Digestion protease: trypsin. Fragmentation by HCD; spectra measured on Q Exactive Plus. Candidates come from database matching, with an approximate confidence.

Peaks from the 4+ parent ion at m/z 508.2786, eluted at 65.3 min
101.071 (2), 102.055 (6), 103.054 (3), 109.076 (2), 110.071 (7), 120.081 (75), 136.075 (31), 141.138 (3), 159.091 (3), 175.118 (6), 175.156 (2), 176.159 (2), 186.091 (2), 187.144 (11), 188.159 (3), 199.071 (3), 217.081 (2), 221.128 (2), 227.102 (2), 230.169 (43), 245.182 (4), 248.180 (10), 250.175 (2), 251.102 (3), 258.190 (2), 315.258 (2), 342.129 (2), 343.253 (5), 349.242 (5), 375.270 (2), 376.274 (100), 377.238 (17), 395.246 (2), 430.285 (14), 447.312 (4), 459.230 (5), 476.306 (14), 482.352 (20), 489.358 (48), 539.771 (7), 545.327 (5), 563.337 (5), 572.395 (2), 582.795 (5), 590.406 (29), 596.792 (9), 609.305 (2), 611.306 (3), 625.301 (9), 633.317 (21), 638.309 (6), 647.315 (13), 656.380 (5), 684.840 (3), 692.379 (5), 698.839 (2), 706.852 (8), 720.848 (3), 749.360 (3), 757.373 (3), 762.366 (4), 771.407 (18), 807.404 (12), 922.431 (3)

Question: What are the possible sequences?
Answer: [TMT6plex]-FVSEDDRNTFTLK[TMT6plex]
Probability: 99%
Could also be: none in contention

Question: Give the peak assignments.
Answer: 102.055 [Imm-E], 120.081 [Imm-F], 199.071 [SE-H2O internal], 217.081 [SE internal], 230.169 [intact tag], 245.182 [y2++], 349.242 [a1], 376.274 [y1], 377.238 [b1], 476.306 [b2], 489.358 [y2], 539.771 [b7++], 545.327 [b3-H2O], 563.337 [b3], 572.395 [y3-H2O], 590.406 [y3], 596.792 [b8++], 638.309 [b9-H2O++], 647.315 [b9++], 692.379 [b4], 720.848 [b10++], 762.366 [b11-H2O++], 807.404 [b5], 922.431 [b6]

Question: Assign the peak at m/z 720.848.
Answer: You are looking at b10++ at m/z 720.848, which corresponds to the first 10 residues (FVSEDDRNTF), charge 2+.

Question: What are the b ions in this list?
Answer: b1, b2, b3, b4, b5, b6, b7, b8, b9 and b10.

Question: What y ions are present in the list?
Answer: y1, y2 and y3.